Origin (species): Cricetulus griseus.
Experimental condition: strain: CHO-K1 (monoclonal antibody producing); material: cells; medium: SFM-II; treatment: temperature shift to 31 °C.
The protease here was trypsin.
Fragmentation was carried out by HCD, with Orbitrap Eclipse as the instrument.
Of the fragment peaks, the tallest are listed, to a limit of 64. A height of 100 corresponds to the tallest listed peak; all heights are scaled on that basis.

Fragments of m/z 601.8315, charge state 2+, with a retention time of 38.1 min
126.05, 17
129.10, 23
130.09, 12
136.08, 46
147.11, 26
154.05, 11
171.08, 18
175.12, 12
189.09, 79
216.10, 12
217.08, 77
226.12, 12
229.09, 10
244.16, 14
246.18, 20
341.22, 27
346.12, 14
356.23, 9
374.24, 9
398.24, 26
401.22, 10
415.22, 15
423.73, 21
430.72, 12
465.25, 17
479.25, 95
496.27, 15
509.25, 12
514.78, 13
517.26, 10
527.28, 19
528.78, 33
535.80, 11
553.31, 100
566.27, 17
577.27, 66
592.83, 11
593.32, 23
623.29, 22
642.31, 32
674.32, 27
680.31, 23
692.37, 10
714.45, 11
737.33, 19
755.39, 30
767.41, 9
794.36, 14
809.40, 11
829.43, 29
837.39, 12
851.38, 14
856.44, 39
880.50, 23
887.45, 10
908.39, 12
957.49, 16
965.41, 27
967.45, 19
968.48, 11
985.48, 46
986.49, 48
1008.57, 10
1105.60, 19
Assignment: PPQLQQHQVK, near certain, 99%
Modifications: none
Formula: C53H87N17O15
Explained intensity: 33%
Bond coverage: 7 of 9
Cleavage: one end was not made by the enzyme
Peak identities:
| m/z | ion |
|---|---|
| 129.10 | y1-H2O |
| 130.09 | y1-NH3 |
| 147.11 | y1 |
| 246.18 | y2 |
| 356.23 | y3-H2O |
| 374.24 | y3 |
| 415.22 | b7^2 |
| 479.25 | b8^2 |
| 496.27 | y8-NH3^2 |
| 528.78 | b9^2 |
| 553.31 | y9^2 |
| 592.83 | precursor-H2O^2 |
| 593.32 | precursor-NH3^2 |
| 692.37 | b6 |
| 767.41 | y6 |
| 829.43 | b7 |
| 880.50 | y7 |
| 957.49 | b8 |
| 1105.60 | y9 |